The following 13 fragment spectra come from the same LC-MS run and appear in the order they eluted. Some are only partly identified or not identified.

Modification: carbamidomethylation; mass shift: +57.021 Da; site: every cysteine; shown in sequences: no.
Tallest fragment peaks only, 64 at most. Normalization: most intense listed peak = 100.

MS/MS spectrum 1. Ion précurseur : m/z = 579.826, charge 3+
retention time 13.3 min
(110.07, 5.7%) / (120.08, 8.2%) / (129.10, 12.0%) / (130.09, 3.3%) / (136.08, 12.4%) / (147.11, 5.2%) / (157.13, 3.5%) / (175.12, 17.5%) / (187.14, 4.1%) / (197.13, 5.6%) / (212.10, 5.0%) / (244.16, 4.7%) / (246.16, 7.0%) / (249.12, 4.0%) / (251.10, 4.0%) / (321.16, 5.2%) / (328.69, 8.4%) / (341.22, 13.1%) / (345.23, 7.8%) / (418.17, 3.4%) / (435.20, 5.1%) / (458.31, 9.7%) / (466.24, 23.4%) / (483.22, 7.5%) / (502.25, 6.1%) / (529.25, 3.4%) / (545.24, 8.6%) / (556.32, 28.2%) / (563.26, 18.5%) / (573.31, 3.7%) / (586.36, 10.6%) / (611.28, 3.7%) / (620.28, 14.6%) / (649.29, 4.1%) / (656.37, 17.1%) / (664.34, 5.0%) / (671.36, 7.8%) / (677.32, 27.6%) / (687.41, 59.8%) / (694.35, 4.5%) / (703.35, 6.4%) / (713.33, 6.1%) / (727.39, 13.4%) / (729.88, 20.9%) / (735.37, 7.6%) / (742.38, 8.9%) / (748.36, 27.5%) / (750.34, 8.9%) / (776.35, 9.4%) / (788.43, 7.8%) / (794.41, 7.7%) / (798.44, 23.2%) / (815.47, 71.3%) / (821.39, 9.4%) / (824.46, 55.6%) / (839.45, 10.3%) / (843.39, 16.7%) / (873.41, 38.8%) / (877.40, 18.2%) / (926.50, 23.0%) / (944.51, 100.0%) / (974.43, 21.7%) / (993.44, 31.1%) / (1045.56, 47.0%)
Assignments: no ion series assigned
Possible identities: not identified

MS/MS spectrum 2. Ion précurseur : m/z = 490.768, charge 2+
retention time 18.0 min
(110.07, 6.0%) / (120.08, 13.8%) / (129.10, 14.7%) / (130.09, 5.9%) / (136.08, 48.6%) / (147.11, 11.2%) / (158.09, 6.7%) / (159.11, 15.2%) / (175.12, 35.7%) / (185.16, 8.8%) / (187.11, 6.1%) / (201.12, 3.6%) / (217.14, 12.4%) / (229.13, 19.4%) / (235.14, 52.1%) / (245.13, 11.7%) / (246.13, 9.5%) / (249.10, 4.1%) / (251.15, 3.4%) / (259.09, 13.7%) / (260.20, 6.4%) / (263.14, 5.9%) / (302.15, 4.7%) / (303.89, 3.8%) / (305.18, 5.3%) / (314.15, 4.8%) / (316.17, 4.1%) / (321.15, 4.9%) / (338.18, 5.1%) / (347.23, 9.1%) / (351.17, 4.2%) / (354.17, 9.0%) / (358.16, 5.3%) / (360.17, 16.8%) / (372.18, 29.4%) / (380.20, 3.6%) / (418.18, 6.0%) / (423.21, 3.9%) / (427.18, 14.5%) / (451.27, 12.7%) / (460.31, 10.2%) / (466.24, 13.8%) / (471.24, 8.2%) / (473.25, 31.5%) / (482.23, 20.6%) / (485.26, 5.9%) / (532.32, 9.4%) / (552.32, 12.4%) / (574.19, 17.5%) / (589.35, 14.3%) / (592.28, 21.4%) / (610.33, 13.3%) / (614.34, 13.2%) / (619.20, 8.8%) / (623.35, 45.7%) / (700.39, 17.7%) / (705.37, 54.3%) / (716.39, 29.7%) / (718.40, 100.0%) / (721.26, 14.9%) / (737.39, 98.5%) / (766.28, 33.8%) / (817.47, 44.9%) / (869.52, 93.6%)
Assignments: y1 +K 147.11; y3 +IS 347.23; y4 +L 460.31; y5 +E 589.35; y6 +E 718.40; y7 +V 817.47; b2 +YV 263.14; y1-H2O 129.10; y1-NH3 130.09; y6-H2O 700.39; a2 235.14; EEL-H2O internal 354.17; VEE internal 358.16; EEL internal 372.18; VEEL internal 471.24; EELI internal 485.26; Y immonium 136.08
Possible identities:
- YVEELISK (95%)

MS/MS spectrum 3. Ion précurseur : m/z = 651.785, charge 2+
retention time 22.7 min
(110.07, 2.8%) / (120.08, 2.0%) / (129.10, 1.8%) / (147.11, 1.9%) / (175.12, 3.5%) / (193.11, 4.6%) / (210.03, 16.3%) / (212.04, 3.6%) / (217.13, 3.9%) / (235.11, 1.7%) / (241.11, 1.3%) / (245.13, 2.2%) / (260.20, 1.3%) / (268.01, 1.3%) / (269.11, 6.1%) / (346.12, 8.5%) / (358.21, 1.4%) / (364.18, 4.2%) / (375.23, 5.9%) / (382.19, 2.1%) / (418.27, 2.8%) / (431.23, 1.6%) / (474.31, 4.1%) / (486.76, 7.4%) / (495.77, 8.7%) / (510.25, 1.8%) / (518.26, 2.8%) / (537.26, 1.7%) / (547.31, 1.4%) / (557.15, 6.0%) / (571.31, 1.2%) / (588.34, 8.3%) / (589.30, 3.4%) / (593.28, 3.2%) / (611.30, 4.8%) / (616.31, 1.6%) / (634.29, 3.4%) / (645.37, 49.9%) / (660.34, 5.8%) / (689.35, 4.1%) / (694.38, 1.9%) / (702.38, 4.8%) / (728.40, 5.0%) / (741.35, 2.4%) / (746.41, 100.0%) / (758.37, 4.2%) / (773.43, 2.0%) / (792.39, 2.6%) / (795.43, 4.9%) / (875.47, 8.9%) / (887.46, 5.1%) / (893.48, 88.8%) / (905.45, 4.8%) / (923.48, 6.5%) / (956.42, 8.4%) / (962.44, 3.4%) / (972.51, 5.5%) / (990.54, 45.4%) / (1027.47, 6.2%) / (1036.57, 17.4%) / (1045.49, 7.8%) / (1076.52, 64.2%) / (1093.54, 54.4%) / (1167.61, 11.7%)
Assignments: no ion series assigned
Possible identities: no peptide assigned

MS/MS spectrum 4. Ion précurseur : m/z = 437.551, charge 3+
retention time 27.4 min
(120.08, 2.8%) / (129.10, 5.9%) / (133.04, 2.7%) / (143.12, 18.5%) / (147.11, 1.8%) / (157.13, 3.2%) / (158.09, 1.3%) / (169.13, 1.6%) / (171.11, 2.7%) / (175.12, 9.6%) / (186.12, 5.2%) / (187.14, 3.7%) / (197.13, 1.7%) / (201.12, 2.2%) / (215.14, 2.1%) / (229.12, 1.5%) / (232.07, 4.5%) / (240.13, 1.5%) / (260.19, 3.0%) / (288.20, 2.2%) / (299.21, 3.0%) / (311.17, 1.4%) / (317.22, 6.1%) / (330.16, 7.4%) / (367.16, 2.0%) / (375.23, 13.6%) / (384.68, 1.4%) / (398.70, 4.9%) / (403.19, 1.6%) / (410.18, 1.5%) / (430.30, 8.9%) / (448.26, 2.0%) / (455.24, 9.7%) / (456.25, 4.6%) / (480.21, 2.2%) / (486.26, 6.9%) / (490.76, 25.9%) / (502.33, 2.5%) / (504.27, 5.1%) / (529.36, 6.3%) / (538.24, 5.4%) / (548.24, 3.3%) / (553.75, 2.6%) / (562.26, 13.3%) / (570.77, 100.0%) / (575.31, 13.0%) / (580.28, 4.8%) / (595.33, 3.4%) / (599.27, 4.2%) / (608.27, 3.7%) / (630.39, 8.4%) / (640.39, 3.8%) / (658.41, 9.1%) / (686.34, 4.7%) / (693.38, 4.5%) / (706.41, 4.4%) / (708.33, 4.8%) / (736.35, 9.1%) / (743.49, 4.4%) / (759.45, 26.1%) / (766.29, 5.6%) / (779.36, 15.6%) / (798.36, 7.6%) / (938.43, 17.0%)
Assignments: no ion series assigned
Possible identities: unidentified

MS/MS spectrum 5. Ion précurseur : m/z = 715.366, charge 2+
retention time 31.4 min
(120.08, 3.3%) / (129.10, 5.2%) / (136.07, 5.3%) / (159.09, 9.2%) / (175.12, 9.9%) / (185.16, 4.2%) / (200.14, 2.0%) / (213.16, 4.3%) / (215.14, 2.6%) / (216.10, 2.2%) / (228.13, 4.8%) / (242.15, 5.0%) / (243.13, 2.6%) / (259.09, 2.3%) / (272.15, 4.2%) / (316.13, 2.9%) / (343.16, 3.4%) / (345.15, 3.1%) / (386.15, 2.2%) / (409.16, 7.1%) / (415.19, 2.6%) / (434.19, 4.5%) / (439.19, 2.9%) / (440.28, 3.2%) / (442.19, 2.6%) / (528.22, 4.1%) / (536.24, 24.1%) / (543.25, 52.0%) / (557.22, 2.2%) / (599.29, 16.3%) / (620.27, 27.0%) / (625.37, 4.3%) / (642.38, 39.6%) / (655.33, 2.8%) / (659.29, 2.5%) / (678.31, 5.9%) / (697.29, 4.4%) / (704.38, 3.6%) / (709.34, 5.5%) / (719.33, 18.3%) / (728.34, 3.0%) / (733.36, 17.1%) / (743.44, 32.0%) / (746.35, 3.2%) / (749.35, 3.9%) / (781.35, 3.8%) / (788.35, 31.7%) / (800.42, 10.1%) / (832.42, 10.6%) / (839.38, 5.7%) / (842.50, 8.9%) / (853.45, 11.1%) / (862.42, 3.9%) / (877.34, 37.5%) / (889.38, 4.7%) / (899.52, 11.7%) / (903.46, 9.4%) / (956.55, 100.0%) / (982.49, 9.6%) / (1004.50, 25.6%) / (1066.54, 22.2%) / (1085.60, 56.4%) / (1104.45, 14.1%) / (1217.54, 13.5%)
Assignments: y1 +R 175.12; y6 642.38; y7 +T 743.44; y8 +V 842.50; y9 +G 899.52; y10 +G 956.55; y11 +E 1085.60; b3 +SAW 345.15; b8 788.35; y6-NH3 625.37; WE internal 316.13; EGGV internal 343.16; W immonium 159.09
Possible identities:
- SAWEGGVTPGSIIR (95%)

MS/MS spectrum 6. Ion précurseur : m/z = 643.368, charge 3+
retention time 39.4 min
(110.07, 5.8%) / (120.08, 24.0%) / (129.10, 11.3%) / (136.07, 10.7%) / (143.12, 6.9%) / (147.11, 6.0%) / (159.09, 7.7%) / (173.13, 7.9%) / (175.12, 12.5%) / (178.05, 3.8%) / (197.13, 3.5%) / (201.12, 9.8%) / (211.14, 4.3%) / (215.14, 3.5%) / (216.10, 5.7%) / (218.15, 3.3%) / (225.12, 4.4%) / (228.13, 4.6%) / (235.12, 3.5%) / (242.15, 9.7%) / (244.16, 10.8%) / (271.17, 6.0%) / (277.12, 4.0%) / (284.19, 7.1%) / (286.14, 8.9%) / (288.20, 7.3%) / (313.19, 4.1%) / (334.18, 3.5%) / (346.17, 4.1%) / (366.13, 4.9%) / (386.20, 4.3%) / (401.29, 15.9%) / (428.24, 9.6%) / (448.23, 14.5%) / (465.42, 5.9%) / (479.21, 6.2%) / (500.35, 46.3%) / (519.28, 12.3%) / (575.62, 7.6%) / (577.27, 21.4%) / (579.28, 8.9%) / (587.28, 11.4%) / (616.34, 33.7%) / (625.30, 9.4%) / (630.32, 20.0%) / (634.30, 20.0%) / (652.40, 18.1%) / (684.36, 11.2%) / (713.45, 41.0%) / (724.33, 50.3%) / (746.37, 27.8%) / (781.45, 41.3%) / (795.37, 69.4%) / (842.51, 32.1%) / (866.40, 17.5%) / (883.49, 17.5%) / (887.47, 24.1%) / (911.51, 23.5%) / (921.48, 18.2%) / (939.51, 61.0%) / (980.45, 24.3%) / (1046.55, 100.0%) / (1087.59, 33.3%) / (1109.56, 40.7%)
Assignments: y1 +R 175.12; y2 +I 288.20; y3 +L 401.29; y4 +V 500.35; y6 +NV 713.45; y7 +E 842.51; b2 +IS 201.12; b6 652.40; b7 +E 781.45; b9 +TG 939.51; y2-NH3 271.17; y11-NH3(2+) 630.32; a2 173.13; NVV internal 313.19; F immonium 120.08
Possible identities:
- ISRPVVETGFENVVLIR (99%)

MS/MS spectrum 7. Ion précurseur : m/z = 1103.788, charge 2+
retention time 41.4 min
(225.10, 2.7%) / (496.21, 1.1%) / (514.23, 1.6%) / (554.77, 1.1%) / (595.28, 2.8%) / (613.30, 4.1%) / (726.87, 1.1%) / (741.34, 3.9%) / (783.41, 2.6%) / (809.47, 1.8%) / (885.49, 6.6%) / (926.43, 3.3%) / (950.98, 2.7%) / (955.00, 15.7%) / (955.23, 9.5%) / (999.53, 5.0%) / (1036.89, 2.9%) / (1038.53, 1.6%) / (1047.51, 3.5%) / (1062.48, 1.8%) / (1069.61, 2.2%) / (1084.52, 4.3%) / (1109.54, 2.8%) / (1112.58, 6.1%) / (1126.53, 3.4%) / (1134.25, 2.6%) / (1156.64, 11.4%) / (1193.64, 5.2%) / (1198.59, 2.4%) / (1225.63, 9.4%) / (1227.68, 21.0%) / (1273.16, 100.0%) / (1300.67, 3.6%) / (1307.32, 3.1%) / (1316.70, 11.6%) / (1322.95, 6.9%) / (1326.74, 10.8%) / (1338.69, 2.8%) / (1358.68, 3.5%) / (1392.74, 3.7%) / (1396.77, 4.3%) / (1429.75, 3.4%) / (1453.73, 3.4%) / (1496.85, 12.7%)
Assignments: no ion series assigned
Possible identities: no confident match

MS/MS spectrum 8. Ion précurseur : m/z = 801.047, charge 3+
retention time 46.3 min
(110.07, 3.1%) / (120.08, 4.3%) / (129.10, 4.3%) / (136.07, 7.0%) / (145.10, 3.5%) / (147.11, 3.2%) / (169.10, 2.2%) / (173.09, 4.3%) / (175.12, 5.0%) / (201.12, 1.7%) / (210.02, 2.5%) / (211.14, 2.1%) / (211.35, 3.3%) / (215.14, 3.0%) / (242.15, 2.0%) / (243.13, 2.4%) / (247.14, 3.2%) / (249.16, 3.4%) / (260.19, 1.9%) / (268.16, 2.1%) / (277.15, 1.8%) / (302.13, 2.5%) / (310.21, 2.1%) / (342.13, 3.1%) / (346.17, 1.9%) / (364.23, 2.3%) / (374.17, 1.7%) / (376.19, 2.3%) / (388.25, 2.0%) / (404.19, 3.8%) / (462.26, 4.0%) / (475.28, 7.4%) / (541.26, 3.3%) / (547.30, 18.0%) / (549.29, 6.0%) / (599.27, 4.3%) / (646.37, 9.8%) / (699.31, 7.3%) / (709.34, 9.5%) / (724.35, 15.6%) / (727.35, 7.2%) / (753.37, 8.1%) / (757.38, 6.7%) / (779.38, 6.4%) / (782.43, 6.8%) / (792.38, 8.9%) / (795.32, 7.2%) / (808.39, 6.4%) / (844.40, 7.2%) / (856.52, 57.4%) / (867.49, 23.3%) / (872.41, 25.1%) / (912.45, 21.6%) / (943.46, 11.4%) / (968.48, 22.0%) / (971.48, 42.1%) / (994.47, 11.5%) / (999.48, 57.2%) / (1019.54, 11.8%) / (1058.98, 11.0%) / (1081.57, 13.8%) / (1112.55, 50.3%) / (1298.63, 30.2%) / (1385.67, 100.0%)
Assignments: y1 +R 175.12; y7 912.45; y8 +S 999.48; y9 +L 1112.55; y10 +W 1298.63; y11 +S 1385.67; y15(2+) 943.46; b2 +TA 173.09; y12-NH3(2+) 753.37; b3-H2O 268.16; a2 145.10; LS internal 201.12; LE-CO internal 215.14; LE internal 243.13; YI-CO internal 249.16; YI internal 277.15; TEA internal 302.13; H immonium 110.07; F immonium 120.08; Y immonium 136.07
Possible identities:
- TALETEAYHSWLSGQFYIER (90%)

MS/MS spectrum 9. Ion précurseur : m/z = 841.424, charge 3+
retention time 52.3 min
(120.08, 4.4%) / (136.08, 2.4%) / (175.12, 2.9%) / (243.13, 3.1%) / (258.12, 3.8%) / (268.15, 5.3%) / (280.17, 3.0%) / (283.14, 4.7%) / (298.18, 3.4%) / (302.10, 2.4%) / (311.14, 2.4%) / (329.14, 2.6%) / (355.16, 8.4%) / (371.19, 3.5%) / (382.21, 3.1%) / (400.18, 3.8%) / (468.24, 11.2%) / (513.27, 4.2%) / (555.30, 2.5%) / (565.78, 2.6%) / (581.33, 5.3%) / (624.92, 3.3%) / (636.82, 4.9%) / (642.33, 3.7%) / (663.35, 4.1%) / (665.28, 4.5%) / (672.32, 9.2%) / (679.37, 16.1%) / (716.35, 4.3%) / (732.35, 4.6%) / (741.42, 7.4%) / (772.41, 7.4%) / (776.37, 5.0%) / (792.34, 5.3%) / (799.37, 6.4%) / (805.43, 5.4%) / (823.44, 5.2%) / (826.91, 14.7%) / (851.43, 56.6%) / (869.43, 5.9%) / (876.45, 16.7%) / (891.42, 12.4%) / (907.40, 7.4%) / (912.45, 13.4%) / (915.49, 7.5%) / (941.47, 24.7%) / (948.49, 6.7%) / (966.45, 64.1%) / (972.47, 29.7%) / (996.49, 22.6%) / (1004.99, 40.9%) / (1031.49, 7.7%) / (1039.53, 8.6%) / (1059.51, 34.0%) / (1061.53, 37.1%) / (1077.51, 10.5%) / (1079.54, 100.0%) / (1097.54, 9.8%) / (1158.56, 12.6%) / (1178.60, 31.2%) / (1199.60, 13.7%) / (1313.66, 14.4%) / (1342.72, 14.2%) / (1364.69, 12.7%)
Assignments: no ion series assigned
Possible identities: unidentified

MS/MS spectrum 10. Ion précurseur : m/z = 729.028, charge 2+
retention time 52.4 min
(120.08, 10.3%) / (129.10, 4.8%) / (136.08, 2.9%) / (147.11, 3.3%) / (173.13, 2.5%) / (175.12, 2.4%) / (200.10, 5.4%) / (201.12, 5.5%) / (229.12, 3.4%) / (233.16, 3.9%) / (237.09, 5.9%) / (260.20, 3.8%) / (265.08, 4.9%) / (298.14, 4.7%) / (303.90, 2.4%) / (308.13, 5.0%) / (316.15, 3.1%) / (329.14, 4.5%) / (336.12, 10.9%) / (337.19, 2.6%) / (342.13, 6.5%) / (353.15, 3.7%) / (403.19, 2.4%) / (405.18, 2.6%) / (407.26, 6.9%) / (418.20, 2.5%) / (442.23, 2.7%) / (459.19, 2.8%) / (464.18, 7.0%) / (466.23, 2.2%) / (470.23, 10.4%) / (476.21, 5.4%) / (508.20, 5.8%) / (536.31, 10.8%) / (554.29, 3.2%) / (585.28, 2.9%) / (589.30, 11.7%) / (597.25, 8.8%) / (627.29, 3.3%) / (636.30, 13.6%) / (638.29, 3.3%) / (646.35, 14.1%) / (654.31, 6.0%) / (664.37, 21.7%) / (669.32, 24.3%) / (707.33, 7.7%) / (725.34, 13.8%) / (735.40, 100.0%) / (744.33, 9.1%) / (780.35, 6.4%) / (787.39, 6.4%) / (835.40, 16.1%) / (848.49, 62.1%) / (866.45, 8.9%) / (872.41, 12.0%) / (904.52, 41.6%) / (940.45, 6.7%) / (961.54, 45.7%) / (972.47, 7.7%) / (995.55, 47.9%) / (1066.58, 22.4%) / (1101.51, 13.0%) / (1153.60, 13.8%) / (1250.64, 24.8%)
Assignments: no ion series assigned
Possible identities: unknown

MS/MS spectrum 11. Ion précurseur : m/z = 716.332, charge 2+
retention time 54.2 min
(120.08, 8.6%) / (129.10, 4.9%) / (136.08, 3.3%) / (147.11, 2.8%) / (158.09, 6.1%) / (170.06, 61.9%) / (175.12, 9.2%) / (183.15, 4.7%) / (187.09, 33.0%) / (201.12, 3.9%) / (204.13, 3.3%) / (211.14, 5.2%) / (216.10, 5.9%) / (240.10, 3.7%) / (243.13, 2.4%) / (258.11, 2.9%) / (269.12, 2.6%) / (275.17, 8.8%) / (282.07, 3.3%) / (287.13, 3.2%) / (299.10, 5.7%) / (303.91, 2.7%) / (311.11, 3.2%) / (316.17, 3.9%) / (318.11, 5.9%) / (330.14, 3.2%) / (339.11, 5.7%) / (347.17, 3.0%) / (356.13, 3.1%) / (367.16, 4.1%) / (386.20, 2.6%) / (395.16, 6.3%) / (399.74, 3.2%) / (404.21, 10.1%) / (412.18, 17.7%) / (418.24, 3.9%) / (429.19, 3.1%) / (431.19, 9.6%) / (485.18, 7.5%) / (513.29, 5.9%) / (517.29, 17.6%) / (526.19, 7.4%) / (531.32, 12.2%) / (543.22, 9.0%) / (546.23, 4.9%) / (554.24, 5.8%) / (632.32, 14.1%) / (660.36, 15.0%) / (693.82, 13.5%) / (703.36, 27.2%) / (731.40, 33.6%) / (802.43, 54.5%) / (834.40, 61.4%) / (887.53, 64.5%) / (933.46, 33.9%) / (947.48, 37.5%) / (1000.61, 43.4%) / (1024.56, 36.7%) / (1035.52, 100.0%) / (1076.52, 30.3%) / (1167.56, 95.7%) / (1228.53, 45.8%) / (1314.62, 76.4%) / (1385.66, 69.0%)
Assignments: no ion series assigned
Possible identities: unknown

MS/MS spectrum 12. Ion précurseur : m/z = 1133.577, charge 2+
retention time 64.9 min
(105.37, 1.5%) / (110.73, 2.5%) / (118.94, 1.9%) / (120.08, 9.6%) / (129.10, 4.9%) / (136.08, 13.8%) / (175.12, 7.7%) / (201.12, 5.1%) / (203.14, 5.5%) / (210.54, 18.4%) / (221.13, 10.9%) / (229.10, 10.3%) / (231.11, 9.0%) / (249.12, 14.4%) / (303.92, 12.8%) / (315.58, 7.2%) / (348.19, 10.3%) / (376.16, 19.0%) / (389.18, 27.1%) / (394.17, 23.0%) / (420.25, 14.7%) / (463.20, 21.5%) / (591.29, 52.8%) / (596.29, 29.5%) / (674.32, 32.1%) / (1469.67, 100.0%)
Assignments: no ion series assigned
Possible identities: none found

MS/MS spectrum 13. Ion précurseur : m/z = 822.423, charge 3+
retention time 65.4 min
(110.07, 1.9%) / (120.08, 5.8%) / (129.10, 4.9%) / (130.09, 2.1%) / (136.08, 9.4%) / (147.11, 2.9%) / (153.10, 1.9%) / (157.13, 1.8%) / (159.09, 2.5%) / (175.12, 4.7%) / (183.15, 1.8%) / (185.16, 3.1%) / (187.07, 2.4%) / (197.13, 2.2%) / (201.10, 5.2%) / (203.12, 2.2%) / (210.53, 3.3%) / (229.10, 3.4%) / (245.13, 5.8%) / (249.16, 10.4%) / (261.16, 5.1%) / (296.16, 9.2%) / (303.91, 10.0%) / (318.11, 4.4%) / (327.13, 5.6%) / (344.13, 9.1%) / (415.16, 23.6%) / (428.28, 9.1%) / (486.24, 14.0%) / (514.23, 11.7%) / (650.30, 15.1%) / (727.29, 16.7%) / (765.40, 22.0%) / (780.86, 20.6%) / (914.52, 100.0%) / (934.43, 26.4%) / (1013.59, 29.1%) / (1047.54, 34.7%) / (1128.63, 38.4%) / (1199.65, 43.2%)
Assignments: y1 +K 147.11; y2 +N 261.16; y8 914.52; y9 +V 1013.59; y10 +D 1128.63; y11 +A 1199.65; y1-H2O 129.10; y1-NH3 130.09; a2 249.16; VP internal 197.13; PM-CO internal 201.10; PM internal 229.10; MDA internal 318.11; PMD internal 344.13; PMDA internal 415.16; PMDAV internal 514.23; F immonium 120.08; Y immonium 136.08
Possible identities:
- IYPMDAVFDTLADVPKDILSNK (90%)

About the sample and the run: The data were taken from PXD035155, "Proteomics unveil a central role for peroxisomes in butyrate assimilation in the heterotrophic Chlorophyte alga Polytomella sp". Sample from Polytomella sp. SAG 198.80. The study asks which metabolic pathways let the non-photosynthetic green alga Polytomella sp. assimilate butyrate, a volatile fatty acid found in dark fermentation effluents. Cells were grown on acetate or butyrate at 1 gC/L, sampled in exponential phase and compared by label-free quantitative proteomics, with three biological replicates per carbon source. Experimental condition: strain: SAG 198.80; material: cells; medium: HAP medium with acetate (1 gC/L); time: exponential growth phase. The sample was digested using trypsin. The measurements were made on Q Exactive HF.